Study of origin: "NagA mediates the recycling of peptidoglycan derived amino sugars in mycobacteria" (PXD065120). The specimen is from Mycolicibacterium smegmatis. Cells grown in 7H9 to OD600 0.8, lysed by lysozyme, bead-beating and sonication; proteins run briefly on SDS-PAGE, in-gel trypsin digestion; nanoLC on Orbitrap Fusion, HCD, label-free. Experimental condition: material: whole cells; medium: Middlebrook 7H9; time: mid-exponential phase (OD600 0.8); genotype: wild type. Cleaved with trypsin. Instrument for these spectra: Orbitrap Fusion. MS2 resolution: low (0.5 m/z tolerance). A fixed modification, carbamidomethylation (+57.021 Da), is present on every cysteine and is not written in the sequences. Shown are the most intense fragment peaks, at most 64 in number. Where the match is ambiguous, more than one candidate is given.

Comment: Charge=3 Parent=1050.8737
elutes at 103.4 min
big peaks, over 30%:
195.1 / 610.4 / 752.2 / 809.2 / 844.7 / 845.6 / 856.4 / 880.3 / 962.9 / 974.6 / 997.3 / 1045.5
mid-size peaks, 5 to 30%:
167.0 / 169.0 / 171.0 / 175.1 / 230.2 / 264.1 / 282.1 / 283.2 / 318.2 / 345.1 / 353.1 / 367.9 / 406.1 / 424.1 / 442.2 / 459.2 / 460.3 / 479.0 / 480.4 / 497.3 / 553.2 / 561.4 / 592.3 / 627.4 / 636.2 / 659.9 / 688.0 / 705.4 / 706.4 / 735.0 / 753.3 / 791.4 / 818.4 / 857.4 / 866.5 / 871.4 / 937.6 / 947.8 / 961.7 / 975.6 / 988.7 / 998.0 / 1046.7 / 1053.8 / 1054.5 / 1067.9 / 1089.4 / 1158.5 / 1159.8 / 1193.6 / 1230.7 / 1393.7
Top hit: GHSAAETIVAGHSVGEIAAYAIAGVISADDAVK
Reliability: confident
Could also be: n/a
Molecular formula: C137H220N38O47
Precursor error: -0.0 ppm
Intensity explained: 56%
Protein's organism: Mycolicibacterium smegmatis
Residues whose order the peaks leave open: G1-H2, T7-V9, G11-G15, G24-V25, S27-K33
Peaks accounted for: 167.0 (a2), 195.1 (b2), 264.1 (b3-H2O), 282.1 (b3), 353.1 (b4), 406.1 (b5-H2O), 424.1 (b5), 553.2 (b6), 636.2 (b7-H2O), 688.0 (b15++), 705.4 (y7), 752.2 (b16++), 809.2 (b17++), 818.4 (y8), 844.7 (b18++), 866.5 (b9), 880.3 (b19++), 937.6 (b10), 961.7 (b20++), 974.6 (y10), 975.6 (y10 isotope), 997.3 (b21++), 1045.5 (y11), 1046.7 (y11 isotope), 1053.8 (b22++), 1089.4 (b23++), 1158.5 (y12)